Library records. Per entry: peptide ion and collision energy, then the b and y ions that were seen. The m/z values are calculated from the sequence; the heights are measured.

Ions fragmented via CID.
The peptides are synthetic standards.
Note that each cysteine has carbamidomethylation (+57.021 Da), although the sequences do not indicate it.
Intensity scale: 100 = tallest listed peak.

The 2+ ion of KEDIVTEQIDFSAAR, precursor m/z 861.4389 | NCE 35
246.156 | 1 [y2]
258.145 | 5 [b2]
317.193 | 4 [y3]
373.172 | 10 [b3]
390.206 | 1 [y7^2]
404.225 | 7 [y4]
454.235 | 4 [y8^2]
472.240 | 2 [b8^2]
486.256 | 10 [b4]
551.294 | 56 [y5]
569.280 | 2 [y10^2]
585.324 | 19 [b5]
586.296 | 6 [b10^2]
618.815 | 1 [y11^2]
666.321 | 31 [y6]
686.372 | 7 [b6]
703.346 | 1 [b12^2]
774.383 | 1 [b14^2]
779.405 | 27 [y7]
797.391 | 10 [y14^2]
815.415 | 17 [b7]
907.463 | 38 [y8]
943.473 | 8 [b8]
1036.506 | 35 [y9]
1056.557 | 12 [b9]
1137.553 | 100 [y10]
1171.584 | 34 [b10]
1236.622 | 50 [y11]
1318.652 | 3 [b11]
1349.706 | 16 [y12]
1405.685 | 2 [b12]
1464.733 | 14 [y13]
1476.722 | 1 [b13]
1547.759 | 4 [b14]
1593.776 | 10 [y14]

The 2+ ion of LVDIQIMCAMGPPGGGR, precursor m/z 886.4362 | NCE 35
289.162 | 1 [y3]
328.187 | 3 [b3]
346.183 | 2 [y4]
400.198 | 1 [y9^2]
441.271 | 3 [b4]
443.236 | 4 [y5]
480.213 | 2 [y10^2]
540.289 | 100 [y6]
569.329 | 4 [b5]
597.310 | 69 [y7]
602.275 | 1 [y12^2]
666.305 | 1 [y13^2]
682.413 | 13 [b6]
722.846 | 4 [y14^2]
728.351 | 17 [y8]
780.360 | 2 [y15^2]
799.388 | 10 [y9]
813.454 | 10 [b7]
829.894 | 1 [y16^2]
959.419 | 22 [y10]
973.485 | 5 [b8]
1044.522 | 13 [b9]
1090.459 | 28 [y11]
1175.562 | 36 [b10]
1203.543 | 11 [y12]
1232.584 | 65 [b11]
1329.636 | 3 [b12]
1331.602 | 10 [y13]
1426.689 | 1 [b13]
1444.686 | 1 [y14]
1483.711 | 1 [b14]
1540.732 | 1 [b15]
1559.713 | 1 [y15]
1597.754 | 1 [b16]

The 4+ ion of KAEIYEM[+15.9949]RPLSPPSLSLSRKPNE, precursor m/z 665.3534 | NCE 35
200.139 | 1 [b2]
215.122 | 1 [y5^3]
244.129 | 1 [y4^2]
244.133 | 1 [y6^3]
262.103 | 1 [y2]
281.828 | 1 [y7^3]
303.168 | 1 [b5^2]
322.180 | 1 [y5^2]
329.182 | 2 [b3]
346.508 | 1 [b8^3]
348.533 | 1 [y9^3]
359.156 | 6 [y3]
365.696 | 2 [y6^2]
377.544 | 1 [y10^3]
409.895 | 1 [y11^3]
416.553 | 1 [b10^3]
422.238 | 2 [y7^2]
441.207 | 1 [b7^2]
442.245 | 3 [y12^3]
442.266 | 3 [b4]
445.564 | 1 [b11^3]
465.754 | 7 [y8^2]
471.256 | 1 [y13^3]
487.251 | 6 [y4]
508.951 | 1 [y14^3]
510.266 | 3 [b13^3]
519.258 | 7 [b8^2]
522.296 | 3 [y9^2]
539.276 | 1 [b14^3]
541.302 | 2 [y15^3]
565.812 | 4 [y10^2]
593.336 | 4 [y16^3]
605.329 | 4 [b5]
605.982 | 6 [b16^3]
614.338 | 5 [y11^2]
624.326 | 7 [b10^2]
642.347 | 14 [y17^3]
667.842 | 1 [b11^2]
685.362 | 6 [y18^3]
706.381 | 8 [y13^2]
716.369 | 2 [b12^2]
724.721 | 3 [b19^3]
730.384 | 14 [y6]
734.372 | 13 [b6]
767.419 | 22 [b20^3]
777.411 | 22 [y20^3]
799.770 | 33 [b21^3]
808.411 | 15 [b14^2]
811.449 | 16 [y15^2]
820.425 | 43 [y21^3]
843.468 | 8 [y7]
844.104 | 100 [y22^3]
864.953 | 7 [b15^2]
881.407 | 3 [b7]
889.500 | 5 [y16^2]
908.469 | 6 [b16^2]
930.500 | 13 [y8]
963.017 | 1 [y17^2]
965.011 | 1 [b17^2]
1008.527 | 1 [b18^2]
1027.539 | 3 [y18^2]
1037.508 | 1 [b8]
1043.584 | 2 [y9]
1086.578 | 4 [b19^2]
1109.070 | 4 [y19^2]
1130.616 | 2 [y10]
1134.561 | 1 [b9]
1150.625 | 1 [b20^2]
1165.612 | 1 [y20^2]
1199.152 | 1 [b21^2]
1227.669 | 2 [y11]
1247.645 | 1 [b10]
1265.652 | 1 [y22^2]
1324.722 | 1 [y12]
1334.677 | 1 [b11]
1411.754 | 1 [y13]
1524.838 | 1 [y14]
1621.891 | 1 [y15]

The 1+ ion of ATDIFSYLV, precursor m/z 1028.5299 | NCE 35
288.119 | 1 [b3]
394.234 | 1 [y3]
401.203 | 1 [b4]
481.266 | 1 [y4]
548.271 | 7 [b5]
628.334 | 4 [y5]
635.304 | 4 [b6]
741.418 | 2 [y6]
798.367 | 47 [b7]
856.445 | 1 [y7]
911.451 | 100 [b8]

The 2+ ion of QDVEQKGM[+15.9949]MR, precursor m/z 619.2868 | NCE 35
175.119 | 1 [y1]
244.093 | 5 [b2]
306.159 | 6 [y2]
319.659 | 1 [y5^2]
343.161 | 7 [b3]
364.682 | 2 [b6^2]
383.689 | 7 [y6^2]
448.210 | 4 [y7^2]
453.195 | 3 [y3]
466.711 | 4 [b8^2]
472.204 | 11 [b4]
497.744 | 100 [y8^2]
510.216 | 42 [y4]
532.231 | 2 [b9^2]
555.258 | 17 [y9^2]
600.262 | 8 [b5]
638.311 | 12 [y5]
728.357 | 4 [b6]
766.370 | 20 [y6]
785.379 | 1 [b7]
895.412 | 11 [y7]
932.414 | 2 [b8]
994.481 | 7 [y8]
1063.455 | 2 [b9]

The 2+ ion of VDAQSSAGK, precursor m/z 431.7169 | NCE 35
147.113 | 2 [y1]
204.134 | 6 [y2]
215.103 | 43 [b2]
275.171 | 7 [y3]
286.140 | 17 [b3]
324.669 | 13 [y7^2]
362.203 | 16 [y4]
382.183 | 3 [y8^2]
449.235 | 55 [y5]
501.230 | 7 [b5]
577.294 | 19 [y6]
648.331 | 100 [y7]
659.299 | 3 [b7]
716.321 | 4 [b8]
763.358 | 30 [y8]

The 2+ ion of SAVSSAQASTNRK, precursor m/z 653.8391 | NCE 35
258.145 | 10 [b3]
303.214 | 21 [y2]
345.177 | 7 [b4]
417.257 | 17 [y3]
432.209 | 8 [b5]
438.238 | 4 [y8^2]
481.754 | 20 [y9^2]
503.246 | 15 [b6]
518.305 | 40 [y4]
525.270 | 60 [y10^2]
574.805 | 42 [y11^2]
605.337 | 100 [y5]
610.323 | 74 [y12^2]
631.305 | 32 [b7]
676.374 | 66 [y6]
702.342 | 14 [b8]
804.432 | 55 [y7]
875.469 | 53 [y8]
890.421 | 4 [b10]
962.501 | 33 [y9]
1004.464 | 3 [b11]
1049.533 | 53 [y10]
1148.602 | 7 [y11]
1160.565 | 17 [b12]

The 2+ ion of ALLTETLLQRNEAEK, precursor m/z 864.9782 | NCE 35
276.155 | 1 [y2]
298.213 | 2 [b3]
347.193 | 3 [y3]
399.260 | 3 [b4]
437.723 | 1 [y7^2]
476.235 | 2 [y4]
494.265 | 3 [y8^2]
528.303 | 3 [b5]
570.343 | 2 [b10^2]
590.278 | 6 [y5]
601.330 | 5 [y10^2]
627.364 | 2 [b11^2]
629.350 | 5 [b6]
691.886 | 6 [b12^2]
716.376 | 9 [y12^2]
727.404 | 2 [b13^2]
746.379 | 9 [y6]
772.918 | 9 [y13^2]
829.460 | 11 [y14^2]
855.519 | 100 [b8]
874.438 | 6 [y7]
983.577 | 1 [b9]
987.522 | 11 [y8]
1100.606 | 6 [y9]
1139.678 | 7 [b10]
1201.654 | 7 [y10]
1253.721 | 3 [b11]
1330.696 | 16 [y11]
1382.764 | 10 [b12]
1431.744 | 18 [y12]
1453.801 | 6 [b13]
1544.828 | 1 [y13]
1582.844 | 10 [b14]

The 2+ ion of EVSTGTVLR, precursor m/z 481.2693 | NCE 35
175.119 | 35 [y1]
229.118 | 24 [b2]
273.174 | 2 [y5^2]
288.203 | 73 [y2]
316.150 | 4 [b3]
323.698 | 9 [y6^2]
367.214 | 49 [y7^2]
387.271 | 70 [y3]
417.198 | 6 [b4]
474.219 | 12 [b5]
488.319 | 30 [y4]
545.341 | 100 [y5]
575.267 | 5 [b6]
646.388 | 30 [y6]
674.336 | 3 [b7]
733.420 | 82 [y7]
787.420 | 4 [b8]
832.489 | 1 [y8]

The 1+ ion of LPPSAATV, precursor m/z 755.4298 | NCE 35
219.134 | 1 [y2]
290.171 | 1 [y3]
308.197 | 2 [b3]
361.208 | 1 [y4]
395.229 | 6 [b4]
448.240 | 12 [y5]
466.266 | 35 [b5]
537.303 | 100 [b6]
545.293 | 46 [y6]
638.351 | 75 [b7]
642.346 | 71 [y7]

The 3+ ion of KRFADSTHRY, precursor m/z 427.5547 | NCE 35
143.105 | 2 [b2^2]
182.081 | 5 [y1]
216.640 | 1 [b3^2]
238.124 | 17 [y3^2]
252.158 | 2 [b4^2]
285.203 | 2 [b2]
288.648 | 9 [y4^2]
309.672 | 47 [b5^2]
332.164 | 100 [y5^2]
338.182 | 12 [y2]
353.188 | 6 [b6^2]
389.678 | 6 [y6^2]
432.272 | 1 [b3]
475.241 | 45 [y3]
498.730 | 1 [y8^2]
503.309 | 10 [b4]
550.291 | 19 [b9^2]
576.289 | 21 [y4]
576.781 | 15 [y9^2]
618.336 | 40 [b5]
663.321 | 24 [y5]
778.348 | 2 [y6]

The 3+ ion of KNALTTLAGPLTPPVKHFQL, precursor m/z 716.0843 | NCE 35
243.145 | 5 [b2]
260.160 | 3 [y2]
314.182 | 2 [b3]
315.184 | 1 [b6^2]
336.695 | 1 [y5^2]
386.229 | 1 [y6^2]
407.229 | 4 [y3]
407.245 | 4 [b8^2]
427.266 | 8 [b4]
434.756 | 8 [y7^2]
435.756 | 2 [b9^2]
483.282 | 100 [y8^2]
484.282 | 11 [b10^2]
528.314 | 6 [b5]
533.806 | 8 [y9^2]
544.288 | 8 [y4]
590.348 | 1 [y10^2]
591.348 | 28 [b12^2]
629.362 | 16 [b6]
638.874 | 10 [y11^2]
667.385 | 21 [y12^2]
672.383 | 77 [y5]
688.401 | 7 [b14^2]
742.446 | 8 [b7]
759.446 | 4 [y14^2]
771.451 | 1 [y6]
801.983 | 2 [b16^2]
809.969 | 8 [y15^2]
813.483 | 16 [b8]
860.493 | 17 [y16^2]
868.504 | 20 [y7]
870.504 | 30 [b9]
870.512 | 30 [b17^2]
917.035 | 8 [y17^2]
944.046 | 46 [b18^2]
952.554 | 18 [y18^2]
965.557 | 99 [y8]
967.557 | 10 [b10]
1009.575 | 77 [y19^2]
1066.604 | 14 [y9]
1080.641 | 11 [b11]
1179.688 | 2 [y10]
1181.689 | 35 [b12]
1276.741 | 3 [y11]
1278.742 | 1 [b13]
1333.763 | 1 [y12]
1404.800 | 1 [y13]
1602.958 | 1 [b16]

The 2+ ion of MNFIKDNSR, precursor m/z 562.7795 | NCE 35
175.119 | 21 [y1]
246.091 | 42 [b2]
246.114 | 42 [y4^2]
262.151 | 65 [y2]
310.162 | 4 [y5^2]
375.186 | 100 [b6^2]
376.194 | 29 [y3]
393.159 | 5 [b3]
432.208 | 93 [b7^2]
440.238 | 60 [y7^2]
475.724 | 41 [b8^2]
491.221 | 52 [y4]
506.243 | 84 [b4]
619.316 | 16 [y5]
634.338 | 16 [b5]
732.400 | 8 [y6]
749.365 | 24 [b6]
863.408 | 94 [b7]
879.468 | 92 [y7]
950.440 | 30 [b8]
993.511 | 61 [y8]